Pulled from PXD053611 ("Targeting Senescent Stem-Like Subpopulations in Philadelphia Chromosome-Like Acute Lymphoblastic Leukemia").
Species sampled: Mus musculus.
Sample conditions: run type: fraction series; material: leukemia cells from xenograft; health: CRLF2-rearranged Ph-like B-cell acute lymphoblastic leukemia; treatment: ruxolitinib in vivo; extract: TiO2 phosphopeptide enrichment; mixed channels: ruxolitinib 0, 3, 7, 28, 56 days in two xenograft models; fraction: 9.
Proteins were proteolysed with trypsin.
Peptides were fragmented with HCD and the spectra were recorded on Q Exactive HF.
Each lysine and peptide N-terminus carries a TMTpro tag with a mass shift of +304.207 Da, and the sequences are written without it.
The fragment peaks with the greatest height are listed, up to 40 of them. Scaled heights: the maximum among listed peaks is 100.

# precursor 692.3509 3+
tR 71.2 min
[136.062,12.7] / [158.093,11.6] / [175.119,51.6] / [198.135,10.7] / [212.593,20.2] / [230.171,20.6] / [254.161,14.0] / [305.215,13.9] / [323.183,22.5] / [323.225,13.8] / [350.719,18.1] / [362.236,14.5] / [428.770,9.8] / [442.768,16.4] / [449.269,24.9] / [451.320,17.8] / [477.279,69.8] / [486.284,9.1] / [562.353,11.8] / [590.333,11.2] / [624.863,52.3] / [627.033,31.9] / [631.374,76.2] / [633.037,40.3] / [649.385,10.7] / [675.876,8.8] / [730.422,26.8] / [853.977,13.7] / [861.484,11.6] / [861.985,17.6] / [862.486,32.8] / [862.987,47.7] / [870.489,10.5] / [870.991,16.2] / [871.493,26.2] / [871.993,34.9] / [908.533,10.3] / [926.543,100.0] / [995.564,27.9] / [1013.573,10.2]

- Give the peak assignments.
  175.12: y1
730.42: y6
926.54: y8
362.24: b1
449.27: b2
562.35: b3
158.09: y1-NH3
908.53: y8-H2O
995.56: y9-H3PO4
624.86: y11-H3PO4^2+
631.37: b4-H3PO4
442.77: b6-H3PO4^2+
254.16: int PR
305.22: intact tag

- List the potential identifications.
  GSLS(+79.97)PRS(+79.97)PVSNLQLR - confident, 98%

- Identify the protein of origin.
  Protein AF-10 (Mllt10, O54826), residues 685 to 699.

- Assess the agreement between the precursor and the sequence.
  By calculation the m/z is 692.3505, which means an error of +0.5 ppm.

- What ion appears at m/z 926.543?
  Ion: y8. m/z: 926.543. Corresponds to the last 8 residues (PVSNLQLR), charge 1+.

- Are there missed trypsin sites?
  1 found, after R6.